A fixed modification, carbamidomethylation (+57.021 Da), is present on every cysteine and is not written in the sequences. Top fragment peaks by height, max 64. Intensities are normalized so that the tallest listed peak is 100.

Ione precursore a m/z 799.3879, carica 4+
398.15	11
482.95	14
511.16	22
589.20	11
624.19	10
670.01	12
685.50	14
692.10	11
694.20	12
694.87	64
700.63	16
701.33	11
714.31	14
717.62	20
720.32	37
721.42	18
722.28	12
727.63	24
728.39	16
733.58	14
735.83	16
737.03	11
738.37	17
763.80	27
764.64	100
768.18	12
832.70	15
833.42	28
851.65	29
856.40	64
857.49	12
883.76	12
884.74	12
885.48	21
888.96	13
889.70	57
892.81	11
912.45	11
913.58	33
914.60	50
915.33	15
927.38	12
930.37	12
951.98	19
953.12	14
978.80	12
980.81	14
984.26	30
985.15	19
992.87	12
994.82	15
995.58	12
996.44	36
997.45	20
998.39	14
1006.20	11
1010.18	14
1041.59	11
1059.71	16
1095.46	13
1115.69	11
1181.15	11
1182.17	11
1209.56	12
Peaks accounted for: {"y5": 589.20, "y6": 720.32, "y7": 833.42, "y8": 996.44, "y9": 1095.46, "y10": 1209.56, "y14++": 856.40, "y15++": 913.58, "y17++": 1059.71, "y22+++": 889.70, "y25+++": 984.26, "b9++": 482.95, "b12++": 685.50, "b4-H2O": 398.15, "b6-H2O": 624.19, "b5-H2O or y13-H2O+++": 511.16, "y6 13C": 721.42, "y8 13C": 997.45}
Possible peptides:
1) EDGNILGHKLEYNYN[+0.9840]SHNVYIMADKQK (55%)
2) EDGNILGHKLEYNYNSHN[+0.9840]VYIMADKQK (25%)
3) EDGNILGHKLEYN[+0.9840]YNSHNVYIMADKQK (15%)
Same sequence; the site is what is uncertain.
Protein: Green fluorescent protein (GFP, P42212)
Protein's organism: Aequorea victoria

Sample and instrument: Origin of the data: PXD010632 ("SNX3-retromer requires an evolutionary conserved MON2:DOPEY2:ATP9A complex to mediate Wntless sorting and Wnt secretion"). Species of origin: Homo sapiens. Experimental condition: strain: RPE-1; material: cell lysate; extract: GFP nanotrap immunoprecipitation; silac channels: GFP (light), GFP-SNX3 (medium), GFP-SNX12 (heavy). The digest was prepared with trypsin. For these measurements the instrument was LTQ Orbitrap Velos and fragmentation was done by CID. Low-resolution MS/MS; allow 0.5 m/z on fragment masses.